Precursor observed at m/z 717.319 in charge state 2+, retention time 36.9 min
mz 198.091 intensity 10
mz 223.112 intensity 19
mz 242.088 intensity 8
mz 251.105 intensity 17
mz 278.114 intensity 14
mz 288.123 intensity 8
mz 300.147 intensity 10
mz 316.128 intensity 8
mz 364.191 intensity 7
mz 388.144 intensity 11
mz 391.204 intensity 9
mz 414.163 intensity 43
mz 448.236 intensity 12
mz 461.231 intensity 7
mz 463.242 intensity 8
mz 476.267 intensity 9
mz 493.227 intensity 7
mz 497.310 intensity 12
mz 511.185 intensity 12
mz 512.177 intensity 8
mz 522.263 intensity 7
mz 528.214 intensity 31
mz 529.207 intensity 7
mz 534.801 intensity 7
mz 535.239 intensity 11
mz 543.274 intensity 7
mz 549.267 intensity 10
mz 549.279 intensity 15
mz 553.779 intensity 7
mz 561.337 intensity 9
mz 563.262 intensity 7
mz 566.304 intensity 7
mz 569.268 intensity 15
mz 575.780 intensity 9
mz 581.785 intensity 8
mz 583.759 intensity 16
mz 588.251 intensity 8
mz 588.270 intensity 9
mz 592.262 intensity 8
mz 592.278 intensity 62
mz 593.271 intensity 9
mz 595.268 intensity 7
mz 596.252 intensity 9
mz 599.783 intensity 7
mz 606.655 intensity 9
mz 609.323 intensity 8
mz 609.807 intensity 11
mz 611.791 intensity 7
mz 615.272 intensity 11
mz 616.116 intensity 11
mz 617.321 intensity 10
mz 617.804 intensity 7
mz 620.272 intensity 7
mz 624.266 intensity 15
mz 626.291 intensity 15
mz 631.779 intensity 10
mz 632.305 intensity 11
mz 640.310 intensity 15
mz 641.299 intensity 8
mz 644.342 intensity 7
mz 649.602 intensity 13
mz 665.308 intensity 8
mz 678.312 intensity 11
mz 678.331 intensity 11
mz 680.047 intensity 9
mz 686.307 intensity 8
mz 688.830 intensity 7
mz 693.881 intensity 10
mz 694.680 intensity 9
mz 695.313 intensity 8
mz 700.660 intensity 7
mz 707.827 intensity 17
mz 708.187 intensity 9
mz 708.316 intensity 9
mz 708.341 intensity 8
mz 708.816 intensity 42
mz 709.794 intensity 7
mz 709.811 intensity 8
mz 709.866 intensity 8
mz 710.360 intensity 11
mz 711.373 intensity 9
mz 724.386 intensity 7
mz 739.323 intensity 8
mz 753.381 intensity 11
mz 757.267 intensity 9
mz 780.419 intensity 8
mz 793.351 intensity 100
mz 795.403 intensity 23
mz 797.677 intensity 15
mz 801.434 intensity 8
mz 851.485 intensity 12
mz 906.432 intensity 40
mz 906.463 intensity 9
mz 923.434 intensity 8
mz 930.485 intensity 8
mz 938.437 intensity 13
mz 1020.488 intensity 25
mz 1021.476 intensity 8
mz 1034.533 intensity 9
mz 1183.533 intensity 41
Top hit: SYYNLDETC[Carbamidomethyl]IR - 0.99
Mods: carbamidomethylation on C9
Explained intensity: 42%
Protein match: Complement C3 (C3, Q2UVX4)
What each peak is: 793.351 -> y6, 592.278 -> y9^2+, 414.163 -> b3, 708.816 -> parent-NH3^2+, 1183.533 -> y9, 906.432 -> y7, 528.214 -> b4, 1020.488 -> y8, 223.112 -> a2, 251.105 -> b2, 583.759 -> y9-NH3^2+, 624.266 -> b5-NH3, 549.279 -> y4, 278.114 -> int(YN), 511.185 -> b4-NH3, 448.236 -> y3, 678.331 -> y5, 708.316 -> parent-H2O^2+, 665.308 -> y10-NH3^2+, 641.299 -> b5

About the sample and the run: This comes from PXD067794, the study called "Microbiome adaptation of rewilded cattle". Species of origin: Bos taurus. Sample details: material: feces; setting: rewilded free-ranging herd, forest and coastal foraging; extract: microbial cell protein, in-gel tryptic digest. The digestion used trypsin. Instrument = timsTOF Pro.